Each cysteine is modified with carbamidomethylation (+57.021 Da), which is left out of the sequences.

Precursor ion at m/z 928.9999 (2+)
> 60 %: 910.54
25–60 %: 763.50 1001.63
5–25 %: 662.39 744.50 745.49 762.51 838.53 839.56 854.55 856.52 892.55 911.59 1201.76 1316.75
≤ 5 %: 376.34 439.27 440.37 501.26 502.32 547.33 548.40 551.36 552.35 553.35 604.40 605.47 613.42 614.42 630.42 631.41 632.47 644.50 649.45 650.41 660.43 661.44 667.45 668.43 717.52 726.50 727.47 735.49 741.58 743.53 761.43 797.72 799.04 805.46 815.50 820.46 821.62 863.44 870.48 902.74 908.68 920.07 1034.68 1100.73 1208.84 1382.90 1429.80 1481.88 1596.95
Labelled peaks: y6 649.45, y7 +R 805.46, y9 +PV 1001.63, y10 +V 1100.73, y11 +T 1201.76, y12 +D 1316.75, y13 +L 1429.80, b8 856.52, b14 1481.88, b15 +D 1596.95, y6-H2O 631.41, b8-H2O 838.53, b10-H2O 1034.68, p-H2O 2+ 920.07
Possible identities:
  LNSLLDTVPVRSSVDEL	near certain, 99%
Molecular formula: C80H137N21O29
Calculated monoisotopic mass: 1855.9891 Da
Intensity explained: 26%
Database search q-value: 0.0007
Protein match: Phospholipid transfer protein (PLTP, P55058)

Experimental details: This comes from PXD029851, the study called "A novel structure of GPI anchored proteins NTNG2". Taxonomy: Homo sapiens. Conditions of this sample: strain: Expi293F; material: purified protein from PI-PLC-released cell supernatant; genotype: transient expression of HA-NTNG2; extract: HA affinity purification, in-gel chymotrypsin digest. Digestion enzyme: chymotrypsin. Spectra from LTQ Orbitrap Velos. Expect fragment mass errors of up to 0.5 m/z.